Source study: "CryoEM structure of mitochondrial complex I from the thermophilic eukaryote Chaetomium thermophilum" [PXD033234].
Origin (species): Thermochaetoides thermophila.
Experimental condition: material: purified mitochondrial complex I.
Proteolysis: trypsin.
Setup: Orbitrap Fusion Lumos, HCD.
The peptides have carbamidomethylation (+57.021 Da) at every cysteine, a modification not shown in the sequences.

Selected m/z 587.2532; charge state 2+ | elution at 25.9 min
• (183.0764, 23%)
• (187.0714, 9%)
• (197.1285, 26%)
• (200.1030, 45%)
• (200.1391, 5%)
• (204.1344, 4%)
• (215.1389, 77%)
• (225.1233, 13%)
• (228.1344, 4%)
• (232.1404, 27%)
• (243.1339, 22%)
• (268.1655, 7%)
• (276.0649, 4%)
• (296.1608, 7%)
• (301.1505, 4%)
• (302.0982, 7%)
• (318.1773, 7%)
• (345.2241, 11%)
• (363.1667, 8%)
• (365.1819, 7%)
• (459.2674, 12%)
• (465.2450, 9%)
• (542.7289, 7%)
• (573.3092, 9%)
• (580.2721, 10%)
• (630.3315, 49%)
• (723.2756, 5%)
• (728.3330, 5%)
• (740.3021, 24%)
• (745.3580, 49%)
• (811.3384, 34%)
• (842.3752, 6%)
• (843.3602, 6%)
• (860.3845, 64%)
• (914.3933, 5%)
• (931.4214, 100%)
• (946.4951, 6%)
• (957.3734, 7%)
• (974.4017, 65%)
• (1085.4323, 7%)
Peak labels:
m/z 204.1344: y2+ +GK
m/z 318.1773: y3+ +N
m/z 465.2450: y4+ +F
m/z 580.2721: y5+ +D
m/z 740.3021: y6+ +C
m/z 811.3384: y7+ +A
m/z 974.4017: y8+ +Y
m/z 200.1030: b2+ +AQ
m/z 363.1667: b3+ +Y
m/z 301.1505: y3-NH3+
m/z 723.2756: y6-NH3+
m/z 957.3734: y8-NH3+
m/z 1085.4323: y9-NH3+
m/z 542.7289: y9-H2O++
m/z 183.0764: b2-NH3+
Best match: AQYACDFNGK
Assignment confidence: firm
Error: -0.2 ppm; Explained intensity: 32%; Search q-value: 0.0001; Source protein: 1,3-beta-glucanosyltransferase (CTHT_0068680, G0SH48); Location: 427-436; Measured neutral mass: 1172.492 Da; Stretches of unproven order: A1-Q2, G9-K10
Probably co-isolated: ELADDGNNLGR/2 at m/z 587.28, with y2+ 232.1404, b2+ 243.1339, y3+ 345.2241, y4+ 459.2674, y5+ 573.3092, y6+ 630.3315, y7+ 745.3580, y8+ 860.3845, y9+ 931.4214